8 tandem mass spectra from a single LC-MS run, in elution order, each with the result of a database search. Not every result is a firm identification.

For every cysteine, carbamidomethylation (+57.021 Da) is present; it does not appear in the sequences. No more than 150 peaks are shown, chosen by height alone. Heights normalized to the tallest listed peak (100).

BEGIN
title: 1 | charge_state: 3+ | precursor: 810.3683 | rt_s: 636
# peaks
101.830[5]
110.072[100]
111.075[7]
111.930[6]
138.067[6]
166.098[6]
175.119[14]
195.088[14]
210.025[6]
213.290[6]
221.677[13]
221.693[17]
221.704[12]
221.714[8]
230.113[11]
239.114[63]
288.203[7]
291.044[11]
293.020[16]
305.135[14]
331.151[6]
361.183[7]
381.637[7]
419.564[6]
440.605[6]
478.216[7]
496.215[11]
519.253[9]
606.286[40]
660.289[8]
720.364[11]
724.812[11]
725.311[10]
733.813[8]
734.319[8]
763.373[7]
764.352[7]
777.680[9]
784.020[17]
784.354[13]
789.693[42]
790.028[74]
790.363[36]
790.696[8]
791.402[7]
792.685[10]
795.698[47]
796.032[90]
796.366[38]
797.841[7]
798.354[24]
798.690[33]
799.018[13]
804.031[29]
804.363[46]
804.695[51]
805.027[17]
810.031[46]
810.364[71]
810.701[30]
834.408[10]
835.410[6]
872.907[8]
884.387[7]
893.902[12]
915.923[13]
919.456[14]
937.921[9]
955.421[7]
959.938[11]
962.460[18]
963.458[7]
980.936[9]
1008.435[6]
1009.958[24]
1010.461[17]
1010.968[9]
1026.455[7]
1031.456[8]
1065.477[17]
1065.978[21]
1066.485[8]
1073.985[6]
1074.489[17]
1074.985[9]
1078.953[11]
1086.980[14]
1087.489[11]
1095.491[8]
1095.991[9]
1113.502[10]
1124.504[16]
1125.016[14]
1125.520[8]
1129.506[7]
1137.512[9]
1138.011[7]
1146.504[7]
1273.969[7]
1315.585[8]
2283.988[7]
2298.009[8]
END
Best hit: HTQTSSGGQAASSHEQ[+0.9840]ARSSAGER as its M+1 isotope
Estimated probability: 0.90
Modifications: deamidation on Q16
Calculated mass: 2427.0759 Da
Annotation:
  110.072 imm H
  810.364 p+++ M+1
  239.114 b2+
  804.695 p-H2O+++ M+2
  804.363 p-H2O+++ M+1
  810.031 p+++
  606.286 y6+
  810.701 p+++ M+2
  804.031 p-H2O+++
  962.460 y9+
  805.027 p-H2O+++ M+3
  1074.489 y10-NH3+
  175.119 y1+
  1086.980 y22-NH3++
  893.902 y18++
  1087.489 y22-NH3++ M+1
  724.812 b15-H2O++
  230.113 int AAS
  725.311 b15-H2O++ M+1
  1113.502 b12+
  519.253 y5+
  1095.991 y22++ M+1
  1137.512 y23-NH3++
  980.936 y20++
  734.319 b15++ M+1
  660.289 b14-H2O++
  1031.456 y21++
  733.813 b15++
  1315.585 y12+
  1095.491 y22++
  111.075 imm H M+1
  963.458 y9+ M+1
  764.352 y15-NH3++
  361.183 y3+
  955.421 b10+
  884.387 b9+
  1026.455 b11+
  1138.011 y23-NH3++ M+1
  478.216 b10++
  1008.435 b11-H2O+

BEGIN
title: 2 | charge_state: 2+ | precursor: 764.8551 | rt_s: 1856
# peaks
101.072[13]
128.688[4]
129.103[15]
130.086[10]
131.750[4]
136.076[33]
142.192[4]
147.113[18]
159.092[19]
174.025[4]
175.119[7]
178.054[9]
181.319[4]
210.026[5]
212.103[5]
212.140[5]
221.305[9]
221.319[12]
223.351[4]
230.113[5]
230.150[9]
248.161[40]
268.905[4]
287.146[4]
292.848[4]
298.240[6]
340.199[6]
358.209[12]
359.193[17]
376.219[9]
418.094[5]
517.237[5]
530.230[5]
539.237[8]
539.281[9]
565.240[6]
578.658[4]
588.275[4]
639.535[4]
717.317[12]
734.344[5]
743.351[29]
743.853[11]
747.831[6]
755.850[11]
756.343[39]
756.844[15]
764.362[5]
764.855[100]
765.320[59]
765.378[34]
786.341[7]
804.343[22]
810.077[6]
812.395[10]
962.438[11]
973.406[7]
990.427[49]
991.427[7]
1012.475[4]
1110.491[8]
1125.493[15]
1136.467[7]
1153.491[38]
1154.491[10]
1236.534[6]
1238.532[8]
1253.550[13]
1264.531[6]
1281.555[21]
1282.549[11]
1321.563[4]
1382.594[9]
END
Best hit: [+43.0058]-SRTEAESWYQTK
Estimated probability: 0.50
Annotation:
  764.855 p++
  990.427 b8+
  248.161 y2+
  756.343 p-NH3++
  1153.491 b9+
  136.076 imm Y
  804.343 b7+
  1281.555 b10+
  159.092 imm W
  147.113 y1+
  359.193 y3-NH3+
  129.103 y1-H2O+
  1125.493 a9+
  756.844 p-NH3++ M+1
  1253.550 a10+
  101.072 imm Q
  358.209 y3-H2O+
  717.317 b6+
  1282.549 b10+ M+1
  962.438 a8+
  755.850 p-H2O++
  1154.491 b9+ M+1
  130.086 y1-NH3+
  812.395 y6+
  1382.594 b11+
  376.219 y3+
  230.150 y2-H2O+
  539.281 y4+
  991.427 b8+ M+1
  786.341 b7-H2O+
  1136.467 b9-NH3+
  973.406 b8-NH3+
  565.240 int SWYQ
  1264.531 b10-NH3+
  517.237 b4+
  230.113 int QT
  212.103 int QT-H2O
  287.146 b2+
  588.275 b5+
  1012.475 y8+

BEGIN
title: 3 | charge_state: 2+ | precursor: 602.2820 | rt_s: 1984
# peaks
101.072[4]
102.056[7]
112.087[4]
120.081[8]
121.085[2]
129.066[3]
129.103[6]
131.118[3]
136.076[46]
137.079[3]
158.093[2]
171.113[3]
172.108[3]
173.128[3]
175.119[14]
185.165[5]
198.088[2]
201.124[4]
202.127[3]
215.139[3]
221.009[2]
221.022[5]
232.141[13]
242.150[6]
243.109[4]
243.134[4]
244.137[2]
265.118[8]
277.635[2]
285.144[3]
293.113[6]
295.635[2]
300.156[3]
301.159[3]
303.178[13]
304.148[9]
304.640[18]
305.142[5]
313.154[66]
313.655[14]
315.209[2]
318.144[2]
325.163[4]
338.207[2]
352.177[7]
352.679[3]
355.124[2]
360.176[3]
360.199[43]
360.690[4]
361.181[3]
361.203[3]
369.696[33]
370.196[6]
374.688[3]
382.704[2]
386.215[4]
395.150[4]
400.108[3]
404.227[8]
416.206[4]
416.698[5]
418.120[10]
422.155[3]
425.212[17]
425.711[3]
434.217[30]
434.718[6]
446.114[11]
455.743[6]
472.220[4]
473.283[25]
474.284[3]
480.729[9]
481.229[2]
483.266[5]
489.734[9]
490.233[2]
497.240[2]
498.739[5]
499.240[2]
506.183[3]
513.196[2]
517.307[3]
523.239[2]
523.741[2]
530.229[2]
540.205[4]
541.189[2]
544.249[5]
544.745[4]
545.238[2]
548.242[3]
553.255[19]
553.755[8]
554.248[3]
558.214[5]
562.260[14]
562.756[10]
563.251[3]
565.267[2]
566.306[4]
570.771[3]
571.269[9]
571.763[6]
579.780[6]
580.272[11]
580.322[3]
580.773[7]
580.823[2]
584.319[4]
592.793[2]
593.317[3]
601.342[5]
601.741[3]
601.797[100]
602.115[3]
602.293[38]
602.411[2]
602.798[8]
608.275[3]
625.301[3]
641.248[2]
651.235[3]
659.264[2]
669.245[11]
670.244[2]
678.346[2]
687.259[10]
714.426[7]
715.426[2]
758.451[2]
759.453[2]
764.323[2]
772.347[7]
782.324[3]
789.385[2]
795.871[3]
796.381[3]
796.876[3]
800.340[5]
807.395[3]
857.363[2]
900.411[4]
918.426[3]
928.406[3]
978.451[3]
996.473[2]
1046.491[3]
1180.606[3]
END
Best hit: YEELQITAGR and an aluminium ion in place of three protons (+23.958 Da), position not fixed by the fragments
Estimated probability: 0.90
Annotation:
  136.076 imm Y
  175.119 y1+
  232.141 y2+
  303.178 y3+
  446.114 b3+
  669.245 b5-H2O+
  687.259 b5+
  418.120 a3+
  265.118 a2+
  404.227 y4+
  102.056 imm E
  772.347 a6+
  293.113 b2+
  800.340 b6+
  386.215 y4-H2O+
  395.150 int E[+23.9581]LQ
  112.087 imm R-NH3
  101.072 imm Q
  137.079 imm Y M+1
  782.324 b6-H2O+
  517.307 y5+
  158.093 y1-NH3+
  659.264 a5+
  758.451 y7+
  541.189 b4-H2O+
  670.244 b5-H2O+ M+1

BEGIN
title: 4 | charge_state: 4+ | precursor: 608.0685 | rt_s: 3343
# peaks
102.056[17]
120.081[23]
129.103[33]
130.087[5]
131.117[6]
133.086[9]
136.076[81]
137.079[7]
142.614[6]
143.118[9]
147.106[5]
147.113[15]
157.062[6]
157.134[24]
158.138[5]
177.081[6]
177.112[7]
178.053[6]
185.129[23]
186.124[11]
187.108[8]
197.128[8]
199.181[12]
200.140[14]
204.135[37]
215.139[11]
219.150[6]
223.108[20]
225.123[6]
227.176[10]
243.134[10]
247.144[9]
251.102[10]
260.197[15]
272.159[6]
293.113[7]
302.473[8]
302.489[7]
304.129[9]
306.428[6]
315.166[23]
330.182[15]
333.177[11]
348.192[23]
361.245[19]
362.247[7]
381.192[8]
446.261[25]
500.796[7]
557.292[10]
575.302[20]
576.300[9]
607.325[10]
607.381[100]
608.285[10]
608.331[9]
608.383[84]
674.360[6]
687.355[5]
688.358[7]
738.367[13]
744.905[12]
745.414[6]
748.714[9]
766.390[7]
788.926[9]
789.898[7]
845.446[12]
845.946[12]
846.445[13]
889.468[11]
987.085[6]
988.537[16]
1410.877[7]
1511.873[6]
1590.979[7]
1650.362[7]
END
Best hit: LASYLDKVRALEESNYELEGK as its M+2 isotope
Estimated probability: 0.90
Modifications: none
Calculated mass: 2426.2329 Da
Annotation:
  136.076 imm Y
  204.135 y2+
  129.103 y1-H2O+
  446.261 y4+
  157.134 a2+
  185.129 b2+
  315.166 y3-H2O+
  575.302 y5+
  102.056 imm E
  147.113 y1+
  846.445 b15++ M+2
  738.367 y6+
  845.446 b15++
  845.946 b15++ M+1
  744.905 b13++
  333.177 y3+
  186.124 y2-H2O+
  557.292 y5-H2O+
  187.108 y2-NH3+
  137.079 imm Y M+1
  272.159 b3+
  130.087 y1-NH3+
  158.138 a2+ M+1

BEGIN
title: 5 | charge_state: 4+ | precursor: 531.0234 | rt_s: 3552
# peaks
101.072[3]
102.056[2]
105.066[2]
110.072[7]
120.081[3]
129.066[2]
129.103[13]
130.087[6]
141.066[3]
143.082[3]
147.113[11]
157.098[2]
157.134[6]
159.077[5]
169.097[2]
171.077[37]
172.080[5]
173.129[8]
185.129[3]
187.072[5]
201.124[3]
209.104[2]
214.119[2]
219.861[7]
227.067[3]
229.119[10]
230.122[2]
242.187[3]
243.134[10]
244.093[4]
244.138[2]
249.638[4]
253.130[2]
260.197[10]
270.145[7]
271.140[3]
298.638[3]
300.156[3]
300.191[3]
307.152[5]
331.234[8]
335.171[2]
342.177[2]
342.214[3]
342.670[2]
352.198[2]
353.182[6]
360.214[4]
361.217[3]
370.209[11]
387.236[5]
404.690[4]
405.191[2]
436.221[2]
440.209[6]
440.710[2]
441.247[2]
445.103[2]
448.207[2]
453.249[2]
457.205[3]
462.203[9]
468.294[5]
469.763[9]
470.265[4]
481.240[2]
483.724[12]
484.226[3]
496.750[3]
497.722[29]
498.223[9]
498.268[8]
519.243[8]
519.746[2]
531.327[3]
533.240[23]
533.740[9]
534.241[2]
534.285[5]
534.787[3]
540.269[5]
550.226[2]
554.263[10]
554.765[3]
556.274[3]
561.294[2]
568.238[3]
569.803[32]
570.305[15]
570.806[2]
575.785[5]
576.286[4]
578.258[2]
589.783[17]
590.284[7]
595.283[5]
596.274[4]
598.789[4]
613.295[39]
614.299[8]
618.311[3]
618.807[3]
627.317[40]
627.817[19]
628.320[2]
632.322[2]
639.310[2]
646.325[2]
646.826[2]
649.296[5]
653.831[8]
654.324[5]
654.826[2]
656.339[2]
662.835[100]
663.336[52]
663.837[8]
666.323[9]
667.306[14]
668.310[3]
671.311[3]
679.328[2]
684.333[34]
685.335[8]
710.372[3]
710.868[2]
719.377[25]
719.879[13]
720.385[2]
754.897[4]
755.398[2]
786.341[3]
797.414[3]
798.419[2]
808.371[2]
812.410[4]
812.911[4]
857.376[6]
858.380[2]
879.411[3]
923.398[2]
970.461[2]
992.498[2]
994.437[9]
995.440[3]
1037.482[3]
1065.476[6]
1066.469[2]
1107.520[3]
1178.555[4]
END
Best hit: LDGARLEGDLSLADKDMTAK as its M+2 isotope
Estimated probability: 0.70
Annotation:
  147.113 y1+
  229.119 b2+
  440.209 y8++
  130.087 y1-NH3+
  654.324 y12++
  540.269 y10++
  404.690 y7++
  812.410 b8+
  201.124 a2+
  879.411 y8+
  496.750 y9++
  656.339 b13++
  440.710 y8++ M+1
  230.122 b2+ M+1
  808.371 y7+
  992.498 y9+
  654.826 y12++ M+1
  405.191 y7++ M+1

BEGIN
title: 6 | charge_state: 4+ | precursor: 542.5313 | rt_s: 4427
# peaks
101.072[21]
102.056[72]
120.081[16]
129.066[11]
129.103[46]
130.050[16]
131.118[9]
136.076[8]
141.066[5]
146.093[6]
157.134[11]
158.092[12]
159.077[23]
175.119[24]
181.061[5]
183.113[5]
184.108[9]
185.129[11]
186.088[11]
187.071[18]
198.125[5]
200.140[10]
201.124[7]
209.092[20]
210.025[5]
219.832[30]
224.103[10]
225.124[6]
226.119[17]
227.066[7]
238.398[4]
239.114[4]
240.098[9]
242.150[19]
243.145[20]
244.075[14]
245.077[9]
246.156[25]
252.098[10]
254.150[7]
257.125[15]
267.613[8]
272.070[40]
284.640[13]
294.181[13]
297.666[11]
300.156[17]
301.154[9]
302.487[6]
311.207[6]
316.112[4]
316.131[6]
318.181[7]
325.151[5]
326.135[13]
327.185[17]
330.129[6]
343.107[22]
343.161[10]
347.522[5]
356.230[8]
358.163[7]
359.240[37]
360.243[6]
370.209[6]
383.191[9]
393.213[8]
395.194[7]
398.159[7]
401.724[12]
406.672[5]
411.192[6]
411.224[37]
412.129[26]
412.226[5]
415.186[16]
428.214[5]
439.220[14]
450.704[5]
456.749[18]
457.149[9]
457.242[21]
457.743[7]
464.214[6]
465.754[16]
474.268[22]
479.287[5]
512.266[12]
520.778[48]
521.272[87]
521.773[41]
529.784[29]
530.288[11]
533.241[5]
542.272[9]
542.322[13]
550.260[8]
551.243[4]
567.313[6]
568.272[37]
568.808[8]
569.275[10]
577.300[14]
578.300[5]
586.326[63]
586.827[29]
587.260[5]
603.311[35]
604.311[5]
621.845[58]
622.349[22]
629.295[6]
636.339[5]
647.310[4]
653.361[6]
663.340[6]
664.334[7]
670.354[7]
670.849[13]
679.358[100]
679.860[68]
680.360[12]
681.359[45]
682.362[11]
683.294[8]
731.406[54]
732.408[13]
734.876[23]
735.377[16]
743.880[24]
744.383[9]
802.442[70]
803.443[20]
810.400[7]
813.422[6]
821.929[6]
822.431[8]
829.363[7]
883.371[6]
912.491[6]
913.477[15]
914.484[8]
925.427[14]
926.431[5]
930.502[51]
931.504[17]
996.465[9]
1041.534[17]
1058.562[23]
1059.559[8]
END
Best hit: NKLN[-17.0265]DLEDALQQAKEDLAR
Estimated probability: 0.60
Lower-ranked matches: N[-17.0265]KLNDLEDALQQAKEDLAR (0.10)
Annotation (best match):
  679.358 y12++
  521.272 y9-NH3++
  102.056 imm E
  802.442 y7+
  679.860 y12++ M+1
  586.326 y10++
  621.845 y11++
  731.406 y6+
  930.502 y8+
  520.778 y9-H2O++
  681.359 b6+
  521.773 y9-NH3++ M+1
  359.240 y3+
  568.272 b5+
  603.311 y5+
  529.784 y9++
  586.827 y10++ M+1
  246.156 y2+
  743.880 y13++
  175.119 y1+
  734.876 y13-H2O++
  1058.562 y9+
  159.077 int DA-CO
  474.268 y4+
  622.349 y11++ M+1
  101.072 imm Q
  457.242 y4-NH3+
  803.443 y7+ M+1
  243.145 b2+
  242.150 int LQ
  187.071 int DA
  456.749 y8-H2O++
  1041.534 y9-NH3+
  931.504 y8+ M+1
  226.119 b2-NH3+
  300.156 int DAL
  465.754 y8++
  735.377 y13-H2O++ M+1
  913.477 y8-NH3+
  257.125 int QQ
  925.427 b8+
  439.220 int LN[-17.0265]DL
  670.849 y12-NH3++
  284.640 b5++
  326.135 int LN[-17.0265]D
  732.408 y6+ M+1
  158.092 y1-NH3+
  680.360 y12++ M+2
  401.724 y7++
  530.288 y9++ M+1
  682.362 b6+ M+1
  157.134 int AL-CO
  185.129 int AL
  569.275 b5+ M+1
  200.140 int AK
  744.383 y13++ M+1
  245.077 int ED
  996.465 b9+
  550.260 b5-H2O+
  1059.559 y9+ M+1
  356.230 b3+
  914.484 y8-NH3+ M+1
  393.213 y7-NH3++
  664.334 b6-NH3+
  227.066 int ED-H2O
  670.354 y12-H2O++
  358.163 int DLE
  810.400 b7+
  360.243 y3+ M+1
  912.491 y8-H2O+
  663.340 b6-H2O+
  653.361 a6+
  370.209 int LQQ
  604.311 y5+ M+1
  428.214 int DALQ
  926.431 b8+ M+1
  316.112 int EDA
  551.243 b5-NH3+

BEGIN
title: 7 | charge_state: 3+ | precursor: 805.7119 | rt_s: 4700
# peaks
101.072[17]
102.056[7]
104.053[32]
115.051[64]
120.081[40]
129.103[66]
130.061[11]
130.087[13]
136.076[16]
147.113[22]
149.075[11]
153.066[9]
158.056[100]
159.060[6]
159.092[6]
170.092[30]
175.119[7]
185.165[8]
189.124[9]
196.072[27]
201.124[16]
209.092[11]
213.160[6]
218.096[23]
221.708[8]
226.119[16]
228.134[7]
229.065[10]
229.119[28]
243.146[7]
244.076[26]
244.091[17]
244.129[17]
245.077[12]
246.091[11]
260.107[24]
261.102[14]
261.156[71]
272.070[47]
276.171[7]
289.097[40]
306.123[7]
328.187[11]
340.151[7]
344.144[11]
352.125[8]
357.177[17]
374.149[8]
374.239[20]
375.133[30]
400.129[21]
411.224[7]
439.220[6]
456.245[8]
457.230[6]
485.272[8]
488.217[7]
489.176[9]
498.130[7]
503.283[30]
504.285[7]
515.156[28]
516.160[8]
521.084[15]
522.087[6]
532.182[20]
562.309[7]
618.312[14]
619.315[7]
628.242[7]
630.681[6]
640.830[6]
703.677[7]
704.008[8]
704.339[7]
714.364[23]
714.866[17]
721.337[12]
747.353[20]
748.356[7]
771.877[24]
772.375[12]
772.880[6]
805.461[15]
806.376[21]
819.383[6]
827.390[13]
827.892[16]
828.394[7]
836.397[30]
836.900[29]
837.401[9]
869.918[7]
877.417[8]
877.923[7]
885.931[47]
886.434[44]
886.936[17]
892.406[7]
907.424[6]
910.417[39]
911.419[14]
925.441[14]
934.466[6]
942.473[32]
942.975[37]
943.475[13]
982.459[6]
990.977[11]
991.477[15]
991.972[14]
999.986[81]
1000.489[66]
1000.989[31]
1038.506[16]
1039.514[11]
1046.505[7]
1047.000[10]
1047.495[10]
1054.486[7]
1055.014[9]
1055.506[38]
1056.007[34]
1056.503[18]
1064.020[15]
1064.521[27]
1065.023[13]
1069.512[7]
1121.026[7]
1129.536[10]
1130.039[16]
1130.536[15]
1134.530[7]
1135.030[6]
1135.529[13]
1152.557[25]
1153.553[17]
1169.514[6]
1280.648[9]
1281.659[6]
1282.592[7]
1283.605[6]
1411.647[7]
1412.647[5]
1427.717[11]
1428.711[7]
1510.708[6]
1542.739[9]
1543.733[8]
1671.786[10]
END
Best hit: [+43.0058]-NMQDLVEDFKNKYEDEINK
Estimated probability: 0.60
Annotation:
  158.056 b1+
  999.986 y16++
  261.156 y2+
  129.103 y1-H2O+
  1000.489 y16++ M+1
  885.931 y14++
  272.070 b2-NH3+
  886.434 y14++ M+1
  120.081 imm F
  289.097 b2+
  910.417 y7+
  1055.506 y17-NH3++
  942.975 y15++ M+1
  1056.007 y17-NH3++ M+1
  104.053 imm M
  942.473 y15++
  1000.989 y16++ M+2
  836.397 y13++
  375.133 int MQD
  503.283 y4+
  836.900 y13++ M+1
  515.156 b4-NH3+
  229.119 int DL
  1064.521 y17++ M+1
  1152.557 y9+
  771.877 y12++
  260.107 int MQ
  714.364 y11++
  147.113 y1+
  400.129 b3-NH3+
  532.182 b4+
  747.353 y6+
  374.239 y3+
  1056.503 y17-NH3++ M+2
  886.936 y14++ M+2
  244.091 int QD
  1153.553 y9+ M+1
  357.177 int QDL
  714.866 y11++ M+1
  101.072 imm Q
  244.129 y2-NH3+
  1038.506 y8+
  827.892 y13-NH3++
  136.076 imm Y
  1130.039 y18++ M+1
  201.124 int DL-CO
  991.477 y16-NH3++
  1130.536 y18++ M+2
  1064.020 y17++
  618.312 y5+
  991.972 y16-NH3++ M+1
  911.419 y7+ M+1
  261.102 a2+
  943.475 y15++ M+2
  1065.023 y17++ M+2
  1135.529 y9-NH3+
  130.087 y1-NH3+
  827.390 y13-H2O++
  245.077 int ED
  772.375 y12++ M+1
  1039.514 y8+ M+1
  1427.717 y11+
  328.187 int DLV
  344.144 int VED
  130.061 a1+
  990.977 y16-H2O++
  1129.536 y18++
  1671.786 y13+
  1280.648 y10+
  1542.739 y12+
  837.401 y13++ M+2
  1055.014 y17-H2O++
  185.165 int LV-CO
  485.272 y4-H2O+
  1543.733 y12+ M+1
  877.417 y14-NH3++
  456.245 int QDLV
  516.160 b4-NH3+ M+1
  628.242 b5-NH3+
  243.146 y2-H2O+
  276.171 int FK
  228.134 int IN
  828.394 y13-NH3++ M+1
  877.923 y14-NH3++ M+1
  102.056 imm E
  748.356 y6+ M+1
  1121.026 y18-NH3++
  488.217 int MQDL
  504.285 y4+ M+1
  1428.711 y11+ M+1
  892.406 y7-H2O+
  619.315 y5+ M+1
  640.830 y10++
  159.060 b1+ M+1
  772.880 y12++ M+2
  213.160 int LV
  457.230 int DLVE
  1281.659 y10+ M+1

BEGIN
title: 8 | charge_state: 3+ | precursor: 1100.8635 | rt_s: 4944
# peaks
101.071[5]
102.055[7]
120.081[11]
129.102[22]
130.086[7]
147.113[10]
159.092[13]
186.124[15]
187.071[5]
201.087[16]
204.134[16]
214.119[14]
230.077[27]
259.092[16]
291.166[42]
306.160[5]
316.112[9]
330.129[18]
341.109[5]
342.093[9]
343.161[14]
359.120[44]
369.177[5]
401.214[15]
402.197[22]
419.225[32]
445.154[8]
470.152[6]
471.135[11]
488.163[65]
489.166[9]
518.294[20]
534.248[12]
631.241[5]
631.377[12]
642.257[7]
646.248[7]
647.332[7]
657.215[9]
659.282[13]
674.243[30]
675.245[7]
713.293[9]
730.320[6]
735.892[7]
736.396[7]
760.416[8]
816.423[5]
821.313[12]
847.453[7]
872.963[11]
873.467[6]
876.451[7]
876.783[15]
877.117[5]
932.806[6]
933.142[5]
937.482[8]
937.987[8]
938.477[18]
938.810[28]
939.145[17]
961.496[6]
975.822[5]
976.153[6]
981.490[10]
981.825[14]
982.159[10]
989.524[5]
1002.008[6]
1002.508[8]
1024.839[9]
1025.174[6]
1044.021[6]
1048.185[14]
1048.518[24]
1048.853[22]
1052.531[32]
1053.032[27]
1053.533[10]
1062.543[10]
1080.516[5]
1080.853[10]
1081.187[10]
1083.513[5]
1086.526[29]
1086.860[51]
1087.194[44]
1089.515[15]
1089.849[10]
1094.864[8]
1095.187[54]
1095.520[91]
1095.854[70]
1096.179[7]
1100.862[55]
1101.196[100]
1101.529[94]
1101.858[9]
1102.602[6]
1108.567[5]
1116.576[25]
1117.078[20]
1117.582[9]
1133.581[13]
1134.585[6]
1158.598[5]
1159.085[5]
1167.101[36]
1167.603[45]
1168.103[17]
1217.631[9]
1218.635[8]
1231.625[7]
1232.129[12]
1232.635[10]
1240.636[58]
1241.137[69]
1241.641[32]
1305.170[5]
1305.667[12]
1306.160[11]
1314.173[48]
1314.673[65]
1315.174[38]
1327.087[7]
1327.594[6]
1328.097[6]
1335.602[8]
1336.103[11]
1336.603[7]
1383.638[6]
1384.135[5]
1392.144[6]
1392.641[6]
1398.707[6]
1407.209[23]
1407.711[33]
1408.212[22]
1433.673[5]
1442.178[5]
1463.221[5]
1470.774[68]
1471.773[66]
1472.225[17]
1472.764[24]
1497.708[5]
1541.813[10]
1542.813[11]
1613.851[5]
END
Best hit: [+43.0058]-DAEEWFFTKTEELNREVATNSELVQSGK
Estimated probability: 0.85
Modifications: carbamylation on the N-terminus
Calculated mass: 3299.5582 Da
Annotation:
  1101.196 p+++ M+1
  1101.529 p+++ M+2
  1095.520 p-NH3+++ M+1
  1095.854 p-NH3+++ M+2
  1241.137 y22++ M+1
  488.163 b4+
  1314.673 y23++ M+1
  1240.636 y22++
  1100.862 p+++
  1095.187 p-NH3+++
  1314.173 y23++
  1167.603 y21++ M+1
  359.120 b3+
  291.166 y3+
  1315.174 y23++ M+2
  1167.101 y21++
  1407.711 y24++ M+1
  1052.531 y19++
  1241.641 y22++ M+2
  419.225 y4+
  674.243 b5+
  1053.032 y19++ M+1
  230.077 b2+
  1116.576 y20++
  1048.518 y27+++ M+1
  1407.209 y24++
  129.102 y1-H2O+
  402.197 y4-NH3+
  1408.212 y24++ M+2
  1048.853 y27+++ M+2
  1117.078 y20++ M+1
  518.294 y5+
  330.129 int AEE
  1168.103 y21++ M+2
  201.087 int AE
  204.134 y2+
  259.092 int EE
  401.214 y4-H2O+
  186.124 y2-H2O+
  981.825 y25+++ M+1
  1048.185 y27+++
  159.092 imm W
  1133.581 y11+
  1305.667 y23-NH3++
  631.377 y6+
  1232.129 y22-NH3++
  821.313 b6+
  120.081 imm F
  1306.160 y23-NH3++ M+1
  1336.103 b22++ M+1
  872.963 y16++
  981.490 y25+++
  1053.533 y19++ M+2
  982.159 y25+++ M+2
  147.113 y1+
  1232.635 y22-NH3++ M+1
  1062.543 y10+
  1101.858 p+++ M+3
  1117.582 y20++ M+2
  489.166 b4+ M+1
  1335.602 b22++
  937.987 y17++ M+1
  760.416 y7+
  937.482 y17++
  1094.864 p-H2O+++
  1002.508 y18++ M+1
  646.248 a5+
  675.245 b5+ M+1
  1096.179 p-NH3+++ M+3
  130.086 y1-NH3+
  1327.087 b22-NH3++
  847.453 y8+
  102.055 imm E
  1336.603 b22++ M+2
  1231.625 y22-H2O++
  1392.641 b23++ M+1
  1134.585 y11+ M+1
  873.467 y16++ M+1
  470.152 b4-H2O+
  1327.594 b22-NH3++ M+1
  961.496 y9+
  1002.008 y18++
  1383.638 b23-NH3++
  1328.097 b22-NH3++ M+2
  1392.144 b23++
  341.109 b3-H2O+
  101.071 imm Q
  1384.135 b23-NH3++ M+1
  816.423 y15++
  1305.170 y23-H2O++
  1463.221 y25-NH3++

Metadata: The sample material stems from Homo sapiens. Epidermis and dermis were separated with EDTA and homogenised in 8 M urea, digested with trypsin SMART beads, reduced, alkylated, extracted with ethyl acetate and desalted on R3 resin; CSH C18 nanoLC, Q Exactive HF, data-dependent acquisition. Sample conditions: material: skin epidermis. Digestion of the proteins employed trypsin. Fragmentation mode: HCD.